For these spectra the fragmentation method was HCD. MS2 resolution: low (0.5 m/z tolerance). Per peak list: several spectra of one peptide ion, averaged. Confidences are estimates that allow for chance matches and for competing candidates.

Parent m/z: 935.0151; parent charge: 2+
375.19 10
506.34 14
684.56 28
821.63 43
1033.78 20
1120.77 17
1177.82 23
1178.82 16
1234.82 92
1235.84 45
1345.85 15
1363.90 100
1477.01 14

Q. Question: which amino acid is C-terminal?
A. Arginine [R].

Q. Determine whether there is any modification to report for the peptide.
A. No.

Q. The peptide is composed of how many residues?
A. Residue count: 17.

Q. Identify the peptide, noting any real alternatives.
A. DYNIEGGSVLHLVLALR
Confidence in the match: 99%

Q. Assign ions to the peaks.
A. b(3)-H2O = 375.19 | b(4) = 506.34 | y(6) = 684.56 | y(7) = 821.63 | y(9) = 1033.78 | y(10) = 1120.77 | y(11) = 1177.82 | y(11) isotope = 1178.82 | y(12) = 1234.82 | y(12) isotope = 1235.84 | y(13)-H2O = 1345.85 | y(13) = 1363.90 | y(14) = 1477.01

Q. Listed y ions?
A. y6, y7, y9, y10, y11, y12, y13 and y14.

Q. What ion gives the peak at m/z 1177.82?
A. Peak at m/z 1177.82, assigned y(11): the last 11 residues (GSVLHLVLALR), charge 1+.

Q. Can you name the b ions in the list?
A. b4.

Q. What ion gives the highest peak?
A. At m/z 1363.90: y(13), corresponding to the last 13 residues (EGGSVLHLVLALR), charge 1+.